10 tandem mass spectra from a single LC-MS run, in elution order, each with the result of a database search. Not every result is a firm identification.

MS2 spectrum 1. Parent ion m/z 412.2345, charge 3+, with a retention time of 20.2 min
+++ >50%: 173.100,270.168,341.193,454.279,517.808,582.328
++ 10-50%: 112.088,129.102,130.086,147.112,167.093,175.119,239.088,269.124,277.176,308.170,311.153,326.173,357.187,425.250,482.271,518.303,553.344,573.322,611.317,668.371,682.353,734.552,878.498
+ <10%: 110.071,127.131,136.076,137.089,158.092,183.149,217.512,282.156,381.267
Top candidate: AEREVYRIAK, 90%
Share of listed intensity explained: 27%
Protein: Formate-dependent phosphoribosylglycinamide formyltransferase (purT, Q8U3M7)
Labelled peaks:
imm(R-17): 112.088
y1-18: 129.102
y1-17: 130.086
imm(Y): 136.076
y1: 147.112
b3: 357.187
y8^2: 517.808
y9-18^2: 573.322
y9^2: 582.328
y7: 878.498

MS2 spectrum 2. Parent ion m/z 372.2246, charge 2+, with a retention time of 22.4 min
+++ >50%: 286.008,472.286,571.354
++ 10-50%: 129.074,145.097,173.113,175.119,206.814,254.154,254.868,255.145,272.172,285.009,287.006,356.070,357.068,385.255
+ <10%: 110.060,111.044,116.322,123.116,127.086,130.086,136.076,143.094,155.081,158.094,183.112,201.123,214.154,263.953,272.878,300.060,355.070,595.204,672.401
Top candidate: none found

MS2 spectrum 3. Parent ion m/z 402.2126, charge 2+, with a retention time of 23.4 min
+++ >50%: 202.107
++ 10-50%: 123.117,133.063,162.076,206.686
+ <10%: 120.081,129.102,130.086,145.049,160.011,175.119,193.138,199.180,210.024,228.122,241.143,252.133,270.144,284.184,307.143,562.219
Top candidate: no reliable match

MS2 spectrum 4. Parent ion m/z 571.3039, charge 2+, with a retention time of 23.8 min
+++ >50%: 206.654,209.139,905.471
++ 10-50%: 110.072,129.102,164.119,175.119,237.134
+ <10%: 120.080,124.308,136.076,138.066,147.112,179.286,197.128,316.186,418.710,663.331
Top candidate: HVPVIEYER, 90%
Share of listed intensity explained: 69%
Protein: Superoxide reductase (sorA, P82385)
Labelled peaks:
imm(H): 110.072
imm(Y): 136.076
y1: 175.119
internal-VP: 197.128
a2: 209.139
b2: 237.134
y7: 905.471

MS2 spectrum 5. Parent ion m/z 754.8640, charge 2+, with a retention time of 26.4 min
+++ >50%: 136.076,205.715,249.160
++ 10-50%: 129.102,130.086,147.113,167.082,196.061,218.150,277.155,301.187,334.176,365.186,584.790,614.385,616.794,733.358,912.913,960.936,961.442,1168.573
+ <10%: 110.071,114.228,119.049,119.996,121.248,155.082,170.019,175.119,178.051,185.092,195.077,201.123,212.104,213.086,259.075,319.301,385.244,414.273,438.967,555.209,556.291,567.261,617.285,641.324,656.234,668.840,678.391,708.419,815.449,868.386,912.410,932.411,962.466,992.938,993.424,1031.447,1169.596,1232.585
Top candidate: YLGMDNHTVIM(ox)AK, 99%
Share of listed intensity explained: 56%
Labelled peaks:
imm(H): 110.071
y1-18: 129.102
y1-17: 130.086
imm(Y): 136.076
y1: 147.113
y2-17: 201.123
y2: 218.150
a2: 249.160
b2: 277.155
y3-64: 301.187
b3: 334.176
y3: 365.186
y4-64: 414.273
y11-64^2: 584.790
y6-64: 614.385
y11^2: 616.794
y6: 678.391
y7: 815.449
b8: 932.411
b9: 1031.447
y11: 1232.585

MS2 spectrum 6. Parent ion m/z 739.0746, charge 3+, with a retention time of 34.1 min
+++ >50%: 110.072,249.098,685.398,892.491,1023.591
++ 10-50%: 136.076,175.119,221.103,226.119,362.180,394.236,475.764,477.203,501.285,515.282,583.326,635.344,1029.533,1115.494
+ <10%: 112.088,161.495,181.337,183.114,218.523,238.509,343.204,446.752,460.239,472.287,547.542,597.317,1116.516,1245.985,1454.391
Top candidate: VDTRGHLLHYPQIPLVNSR, 90%
Share of listed intensity explained: 57%
Protein: DNA-directed RNA polymerase subunit beta (PF1564, Q8U0M3)
Labelled peaks:
imm(H): 110.072
imm(R-17): 112.088
imm(Y): 136.076
y1: 175.119
internal-PQ: 226.119
y6^2: 343.204
b8^2: 446.752
b9^2: 515.282
y6: 685.398
b8: 892.491
y9: 1023.591

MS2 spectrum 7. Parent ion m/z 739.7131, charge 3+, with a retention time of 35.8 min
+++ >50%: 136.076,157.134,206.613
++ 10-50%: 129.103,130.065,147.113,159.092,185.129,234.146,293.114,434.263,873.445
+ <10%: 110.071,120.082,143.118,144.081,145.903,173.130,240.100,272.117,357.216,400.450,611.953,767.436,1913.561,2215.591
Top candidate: ALYEIDKSVATGSDYGLSISK, 90%
Share of listed intensity explained: 59%
Protein: Uncharacterized protein (PFDSM3638_02810, A0A5C0XNQ3)
Labelled peaks:
y1-18: 129.103
imm(Y): 136.076
y1: 147.113
a2: 157.134
b2: 185.129
y2: 234.146
internal-YE: 293.114
internal-IDK: 357.216
y4: 434.263
y7: 767.436

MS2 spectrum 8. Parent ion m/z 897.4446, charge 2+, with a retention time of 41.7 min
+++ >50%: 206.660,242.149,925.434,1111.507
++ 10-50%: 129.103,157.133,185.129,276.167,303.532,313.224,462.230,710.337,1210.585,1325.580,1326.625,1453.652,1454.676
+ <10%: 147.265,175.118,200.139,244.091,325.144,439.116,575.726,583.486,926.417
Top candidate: LAGVQDVWSQTFGETR, 99%
Share of listed intensity explained: 55%
Protein: Small ribosomal subunit protein uS5 (rps5, Q8U017)
Labelled peaks:
a2: 157.133
y1: 175.118
b2: 185.129
b3: 242.149
internal-QD: 244.091
y2: 276.167
y4: 462.230
y6: 710.337
y8: 925.434
y9: 1111.507
y10: 1210.585
y12: 1453.652

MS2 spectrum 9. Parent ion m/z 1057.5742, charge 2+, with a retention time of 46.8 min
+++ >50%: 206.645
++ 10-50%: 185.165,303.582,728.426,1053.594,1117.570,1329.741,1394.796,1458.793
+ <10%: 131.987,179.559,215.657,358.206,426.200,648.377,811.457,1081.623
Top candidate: VIEGTGVEVIEIM(ox)PILETR, 60%; or none of these, 40%
Labelled peaks:
a2: 185.165
y6: 728.426
y9-64: 1053.594
y11: 1329.741
y12-64: 1394.796
y12: 1458.793

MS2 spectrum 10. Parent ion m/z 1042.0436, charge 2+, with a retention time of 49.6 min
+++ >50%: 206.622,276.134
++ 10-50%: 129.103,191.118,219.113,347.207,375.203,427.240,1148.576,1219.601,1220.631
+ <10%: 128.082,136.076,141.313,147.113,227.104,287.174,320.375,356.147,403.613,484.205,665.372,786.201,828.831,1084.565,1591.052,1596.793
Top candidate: AFGVIGGYVAGPEEAIEYLK, 90%
Share of listed intensity explained: 53%
Protein: 8-amino-7-ketopelargonate synthase (PFDSM3638_01260, A0A5C0XNH4)
Labelled peaks:
y1-18: 129.103
imm(Y): 136.076
y1: 147.113
a2: 191.118
b2: 219.113
internal-PE: 227.104
b3: 276.134
a4: 347.207
internal-PEE: 356.147
b4: 375.203
y10: 1148.576

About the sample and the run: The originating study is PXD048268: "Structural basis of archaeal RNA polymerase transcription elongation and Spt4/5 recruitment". In terms of species, the sample is from Pyrococcus furiosus. Structure-function study of archaeal RNA polymerase and Spt4/5 in Pyrococcus furiosus. Affinity purification-mass spectrometry compared His-tagged RNA polymerase (rpoD-tagged strain) pulldowns with a His-tag-only control strain to identify interacting proteins, four replicates each. His-tag pulldown on MagneHis beads from lysed cells, acetone precipitation, SDS-PAGE with 23 gel slices, in-gel trypsin digestion, C18 nanoLC, Q Exactive HF DDA Top30; Mascot-merged results per lane. The proteins underwent trypsin digestion. These spectra were measured on Q Exactive HF.